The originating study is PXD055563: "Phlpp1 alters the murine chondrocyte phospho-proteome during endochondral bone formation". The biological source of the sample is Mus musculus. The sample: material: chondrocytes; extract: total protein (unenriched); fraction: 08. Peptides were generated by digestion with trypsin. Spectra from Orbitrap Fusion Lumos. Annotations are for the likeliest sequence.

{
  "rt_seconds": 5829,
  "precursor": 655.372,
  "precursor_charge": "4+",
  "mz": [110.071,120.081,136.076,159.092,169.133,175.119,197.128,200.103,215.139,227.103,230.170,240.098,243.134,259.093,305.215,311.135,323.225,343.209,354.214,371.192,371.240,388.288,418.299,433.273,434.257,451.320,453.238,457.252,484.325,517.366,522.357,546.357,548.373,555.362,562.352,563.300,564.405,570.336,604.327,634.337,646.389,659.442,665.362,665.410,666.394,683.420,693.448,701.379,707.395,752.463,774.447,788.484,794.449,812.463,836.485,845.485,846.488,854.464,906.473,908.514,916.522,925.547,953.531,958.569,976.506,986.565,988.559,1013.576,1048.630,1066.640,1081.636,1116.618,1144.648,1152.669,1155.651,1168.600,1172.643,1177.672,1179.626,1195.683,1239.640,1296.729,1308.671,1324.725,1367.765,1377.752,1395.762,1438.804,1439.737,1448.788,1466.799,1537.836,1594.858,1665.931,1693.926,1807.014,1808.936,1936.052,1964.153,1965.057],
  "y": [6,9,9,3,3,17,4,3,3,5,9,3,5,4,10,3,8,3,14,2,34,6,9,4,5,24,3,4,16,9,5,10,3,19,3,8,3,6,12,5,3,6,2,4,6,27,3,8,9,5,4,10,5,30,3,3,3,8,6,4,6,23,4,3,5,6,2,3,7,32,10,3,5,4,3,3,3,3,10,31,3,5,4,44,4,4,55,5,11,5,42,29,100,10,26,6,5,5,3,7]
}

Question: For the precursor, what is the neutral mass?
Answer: The m/z less the proton mass (1.00728), all multiplied by 4, is 2617.459 Da.

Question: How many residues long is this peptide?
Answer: Its length is 19 residues.

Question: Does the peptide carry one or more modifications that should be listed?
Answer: Yes, the peptide bears a TMTpro tag on the N-terminus and a TMTpro tag on K4.

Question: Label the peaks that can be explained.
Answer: 175.119 y1, 371.240 y3, 484.325 y4, 555.362 y5, 683.420 y6, 812.463 y7, 925.547 y8, 1081.636 y10, 1152.669 y11, 434.257 b1, 563.300 b2, 634.337 b3, 1066.640 b4, 1195.683 b5, 1324.725 b6, 1395.762 b7, 1466.799 b8, 1537.836 b9, 1594.858 b10, 1693.926 b11, 1807.014 b12, 1936.052 b13, 354.214 y3-NH3, 666.394 y6-NH3, 794.449 y7-H2O, 908.514 y8-NH3, 1048.630 b4-H2O, 1177.672 b5-H2O, 1377.752 b7-H2O, 1448.788 b8-H2O, 1296.729 a6, 1367.765 a7, 1438.804 a8, 1665.931 a11, 169.133 internal PV-CO, 197.128 internal PV, 200.103 internal QA, 215.139 internal LE-CO, 243.134 internal LE, 259.093 internal EE, 371.192 internal LEQ, 562.352 internal K(+304.21)E, 305.215 tag ion

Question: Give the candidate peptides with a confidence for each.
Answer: (+304.21)-EEAK(+304.21)EEAAAGVLEQAIPVR (0.99)

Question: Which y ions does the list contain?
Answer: y1, y3, y4, y5, y6, y7, y8, y10 and y11.

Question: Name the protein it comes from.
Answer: Exosome complex component 10 (Exosc10, P56960), residues 752 to 770.

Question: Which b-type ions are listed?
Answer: b1, b2, b3, b4, b5, b6, b7, b8, b9, b10, b11, b12 and b13.

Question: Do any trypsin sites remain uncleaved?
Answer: 1: after K4.